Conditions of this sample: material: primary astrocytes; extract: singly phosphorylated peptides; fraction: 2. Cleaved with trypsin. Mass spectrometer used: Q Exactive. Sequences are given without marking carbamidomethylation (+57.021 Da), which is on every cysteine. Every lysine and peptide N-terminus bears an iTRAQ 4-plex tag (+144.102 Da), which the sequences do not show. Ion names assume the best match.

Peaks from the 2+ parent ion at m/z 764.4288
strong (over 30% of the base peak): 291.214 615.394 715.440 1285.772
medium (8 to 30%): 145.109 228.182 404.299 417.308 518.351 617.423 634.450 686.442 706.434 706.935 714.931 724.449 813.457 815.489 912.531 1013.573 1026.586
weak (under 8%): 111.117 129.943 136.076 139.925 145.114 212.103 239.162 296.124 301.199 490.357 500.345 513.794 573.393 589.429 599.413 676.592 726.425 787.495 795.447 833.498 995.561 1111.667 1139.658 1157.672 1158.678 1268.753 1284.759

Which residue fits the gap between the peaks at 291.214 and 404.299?
For a gap of 113.085, the match is leucine or isoleucine (L/I), with residue mass 113.084.

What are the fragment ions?
291.214: y_1 +K | 404.299: y_2 +L | 615.394: y_4 +PN | 417.308: b_1 +K | 518.351: b_2 +T | 617.423: b_3 +V | 726.425: y_5-H2O | 813.457: y_6-H3PO4 | 1013.573: y_8-H3PO4 | 500.345: b_2-H2O | 599.413: b_3-H2O | 686.442: b_4-H3PO4 | 815.489: b_5-H3PO4 | 912.531: b_6-H3PO4 | 1026.586: b_7-H3PO4 | 513.794: b_7-H3PO4^2 | 1139.658: b_8-H3PO4 | 490.357: a_2 | 589.429: a_3 | 715.440: p-H3PO4^2 | 212.103: internal-PN | 145.109: tag ion

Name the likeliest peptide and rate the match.
KTVS[+79.9663]EPNLK
Confidence in the match: very high
Alternatives: none found

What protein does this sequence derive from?
Histone deacetylase 7 (Hdac7, Q8C2B3), residues 175 to 183; number of other genes with the same peptide: 1.